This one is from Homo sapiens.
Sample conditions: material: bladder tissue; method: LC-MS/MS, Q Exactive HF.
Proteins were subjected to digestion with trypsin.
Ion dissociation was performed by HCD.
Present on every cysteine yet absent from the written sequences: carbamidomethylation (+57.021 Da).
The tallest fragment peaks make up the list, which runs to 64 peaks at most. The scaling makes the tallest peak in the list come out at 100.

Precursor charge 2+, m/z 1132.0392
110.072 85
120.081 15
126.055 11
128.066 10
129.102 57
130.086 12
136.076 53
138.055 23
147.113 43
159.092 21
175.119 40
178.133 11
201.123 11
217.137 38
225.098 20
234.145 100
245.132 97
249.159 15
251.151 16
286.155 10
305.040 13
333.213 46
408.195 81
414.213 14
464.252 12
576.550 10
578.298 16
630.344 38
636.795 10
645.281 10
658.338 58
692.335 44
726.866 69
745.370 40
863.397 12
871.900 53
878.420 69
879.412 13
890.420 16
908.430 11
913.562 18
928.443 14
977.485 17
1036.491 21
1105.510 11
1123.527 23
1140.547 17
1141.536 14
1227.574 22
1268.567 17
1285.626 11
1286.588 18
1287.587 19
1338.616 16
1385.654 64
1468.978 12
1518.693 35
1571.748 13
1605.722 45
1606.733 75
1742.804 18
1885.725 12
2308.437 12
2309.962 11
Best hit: LMYIHSYQSYVWNNMVSK
Probability: 99%
Modified residues: none; Monoisotopic mass: 2262.0602 Da; Intensity explained: 81%; Backbone bonds with an ion: 16 of 17; Protein match: Pseudouridylate synthase 7 homolog (PUS7, Q96PZ0); Residues: 473-490; Protein's organism: Homo sapiens; Precursor neutral mass: 2262.064 Da; Stretches of unproven order: L1-M2
Fragment annotation: 110.072: immonium H, 129.102: y1-H2O, 130.086: y1-NH3, 136.076: immonium Y, 147.113: y1, 159.092: immonium W, 217.137: a2, 225.098: int. HS, 234.145: y2, 245.132: b2, 251.151: int. IH, 286.155: int. VW, 333.213: y3, 408.195: b3, 414.213: int. YIH, 464.252: y4, 578.298: y5, 630.344: a5, 658.338: b5, 692.335: y6, 745.370: b6, 863.397: y14-NH3++, 871.900: y14++, 878.420: y7, 890.420: b7-H2O, 908.430: b7, 928.443: y15++, 977.485: y8, 1036.491: b8, 1105.510: b9-H2O, 1123.527: b9, 1140.547: y9, 1227.574: y10, 1268.567: b10-H2O, 1286.588: b10, 1287.587: b10 iso1, 1338.616: y11-NH3, 1385.654: b11, 1518.693: y12, 1571.748: b12, 1605.722: y13, 1606.733: y13 iso1, 1742.804: y14